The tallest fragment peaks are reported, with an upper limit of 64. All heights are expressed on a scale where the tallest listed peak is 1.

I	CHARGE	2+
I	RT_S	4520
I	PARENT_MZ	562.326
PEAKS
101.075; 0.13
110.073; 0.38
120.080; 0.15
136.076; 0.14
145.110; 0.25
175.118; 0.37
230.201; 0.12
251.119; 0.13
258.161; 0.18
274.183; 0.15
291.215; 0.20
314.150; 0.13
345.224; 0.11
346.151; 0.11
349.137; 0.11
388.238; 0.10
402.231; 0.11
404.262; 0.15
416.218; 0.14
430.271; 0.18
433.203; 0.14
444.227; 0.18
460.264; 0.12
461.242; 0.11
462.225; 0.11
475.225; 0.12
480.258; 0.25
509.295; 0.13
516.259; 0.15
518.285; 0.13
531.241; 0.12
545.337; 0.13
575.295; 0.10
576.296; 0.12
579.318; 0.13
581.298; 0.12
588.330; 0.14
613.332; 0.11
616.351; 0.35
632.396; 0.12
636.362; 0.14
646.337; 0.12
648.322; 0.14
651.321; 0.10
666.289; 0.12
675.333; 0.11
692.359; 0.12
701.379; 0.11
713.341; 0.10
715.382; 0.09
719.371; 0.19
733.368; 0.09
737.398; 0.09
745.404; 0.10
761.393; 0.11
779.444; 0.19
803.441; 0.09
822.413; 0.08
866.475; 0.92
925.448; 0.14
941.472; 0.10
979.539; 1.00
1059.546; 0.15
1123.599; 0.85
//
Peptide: (itraq4)-LSYAGTVLR (prob. 99%)
Mods: an iTRAQ 4-plex tag on the N-terminus
Calculated monoisotopic mass: 1122.6519 Da
Explained intensity: 23%
Cleavages seen: 5 of 8
Order not fixed by the main ion series: Y3-A4, G5-T6, V7-L8
Peak labels: 175.118: y(1), 545.337: y(5), 779.444: y(7), 866.475: y(8), 345.224: b(2), 579.318: b(4), 737.398: b(6), 719.371: b(6)-H2O, 230.201: a(1), 136.076: imm Y, 145.110: whole tag

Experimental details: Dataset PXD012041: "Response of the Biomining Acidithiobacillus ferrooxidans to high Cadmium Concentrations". organism=Acidithiobacillus ferrooxidans ATCC 53993. The sample: strain: ATCC 53993; material: cells; itraq mix: control (114), adapted to 100 mM CdSO4 (115), 60 min shock in 75 mM CdSO4 (116). Peptides were generated by digestion with trypsin. MS/MS acquired on TripleTOF 5600.